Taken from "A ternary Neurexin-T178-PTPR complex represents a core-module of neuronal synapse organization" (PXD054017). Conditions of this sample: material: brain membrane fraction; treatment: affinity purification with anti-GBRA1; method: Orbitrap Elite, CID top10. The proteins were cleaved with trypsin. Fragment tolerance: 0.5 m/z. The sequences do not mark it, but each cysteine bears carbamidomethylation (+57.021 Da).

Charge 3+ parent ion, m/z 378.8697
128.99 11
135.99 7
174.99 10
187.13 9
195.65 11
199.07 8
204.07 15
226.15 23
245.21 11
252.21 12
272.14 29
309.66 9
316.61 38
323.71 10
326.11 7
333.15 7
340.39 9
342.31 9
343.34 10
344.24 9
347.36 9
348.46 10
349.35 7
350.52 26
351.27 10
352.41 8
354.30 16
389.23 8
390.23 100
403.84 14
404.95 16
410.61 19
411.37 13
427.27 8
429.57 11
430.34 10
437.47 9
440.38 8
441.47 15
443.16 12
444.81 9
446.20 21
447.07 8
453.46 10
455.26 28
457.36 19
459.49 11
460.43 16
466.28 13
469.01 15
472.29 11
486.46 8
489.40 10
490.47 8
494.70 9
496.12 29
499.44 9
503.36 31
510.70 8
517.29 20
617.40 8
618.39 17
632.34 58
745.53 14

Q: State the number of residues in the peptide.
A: Its length is 9 residues.

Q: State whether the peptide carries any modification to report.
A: No, nothing to report.

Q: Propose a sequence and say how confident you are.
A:
  KPQYDIWGK (99%)

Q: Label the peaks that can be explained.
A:
135.99 imm. Y
187.13 y2-17
204.07 y2
226.15 b2
252.21 y4^2
309.66 y5^2
316.61 b5^2
354.30 b3
390.23 y3
455.26 y7^2
466.28 b7^2
494.70 b8^2 or y8-18^2
503.36 y4
517.29 b4
618.39 y5
632.34 b5

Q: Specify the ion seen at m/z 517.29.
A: m/z 517.29 represents b4, namely the first 4 residues (KPQY), charge 1+.

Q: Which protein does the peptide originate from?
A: Adenylate cyclase type 8 (Adcy8, P97490, Mus musculus), residues 1103 to 1111; it is shared, with other genes numbering 1.

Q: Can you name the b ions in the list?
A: b2, b3, b4, b5 and b7.

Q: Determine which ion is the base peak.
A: Peak at m/z 390.23, assigned y3: the last 3 residues (WGK), charge 1+.